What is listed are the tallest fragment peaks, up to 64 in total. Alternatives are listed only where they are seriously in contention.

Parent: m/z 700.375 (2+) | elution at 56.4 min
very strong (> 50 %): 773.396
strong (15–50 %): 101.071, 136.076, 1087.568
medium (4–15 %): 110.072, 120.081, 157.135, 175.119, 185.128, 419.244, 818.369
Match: LAQGGSIPAADMLR
Reliability: 90%
Modifications: none
Backbone bonds with an ion: 4 of 13
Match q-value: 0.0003
Precursor neutral mass: 1398.735 Da
What each peak is:
175.119  y1
419.244  y3
773.396  y7
185.128  b2
157.135  a2
101.071  immonium Q

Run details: The sample derives from Microbacterium sp. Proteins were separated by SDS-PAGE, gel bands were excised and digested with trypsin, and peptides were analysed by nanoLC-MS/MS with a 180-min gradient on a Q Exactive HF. Sample conditions: strain: HG3. Proteolysis: trypsin. Data were collected on Q Exactive HF.